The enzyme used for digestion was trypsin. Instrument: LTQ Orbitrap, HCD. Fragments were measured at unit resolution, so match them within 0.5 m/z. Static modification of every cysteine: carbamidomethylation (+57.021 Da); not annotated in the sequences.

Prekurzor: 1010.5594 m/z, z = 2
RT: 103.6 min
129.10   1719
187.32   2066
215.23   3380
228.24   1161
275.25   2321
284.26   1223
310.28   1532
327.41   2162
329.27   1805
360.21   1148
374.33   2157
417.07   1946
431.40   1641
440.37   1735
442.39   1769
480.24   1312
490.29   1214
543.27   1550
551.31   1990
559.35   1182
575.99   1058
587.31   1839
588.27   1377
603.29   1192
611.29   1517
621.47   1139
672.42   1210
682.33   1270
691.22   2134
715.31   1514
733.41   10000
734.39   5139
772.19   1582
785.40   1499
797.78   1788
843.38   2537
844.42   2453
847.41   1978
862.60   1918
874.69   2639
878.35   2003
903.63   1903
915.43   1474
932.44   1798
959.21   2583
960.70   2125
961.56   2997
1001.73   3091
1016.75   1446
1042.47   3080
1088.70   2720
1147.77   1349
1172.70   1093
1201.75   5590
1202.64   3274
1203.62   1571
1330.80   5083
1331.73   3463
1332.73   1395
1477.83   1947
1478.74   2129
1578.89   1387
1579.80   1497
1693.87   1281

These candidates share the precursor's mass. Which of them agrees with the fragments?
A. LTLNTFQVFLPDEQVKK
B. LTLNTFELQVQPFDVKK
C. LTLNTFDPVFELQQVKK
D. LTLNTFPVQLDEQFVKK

Answer: B
b and y ions matched: 12 for A, 15 for B, 12 for C and 10 for D.

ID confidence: confident, 99%
Assignments:
275.25,y(2)
374.33,y(3)
733.41,y(6)
960.70,y(8)
1088.70,y(9)
1201.75,y(10)
1330.80,y(11)
1477.83,y(12)
1578.89,y(13)
903.63,y(15)^2
215.23,b(2)
442.39,b(4)
543.27,b(5)
932.44,b(8)
129.10,y(1)-18
310.28,b(3)-18
672.42,b(6)-18
187.32,a(2)
1001.73,precursor-18^2
734.39,y(6) isotope
1202.64,y(10) isotope
1331.73,y(11) isotope
1478.74,y(12) isotope
1579.80,y(13) isotope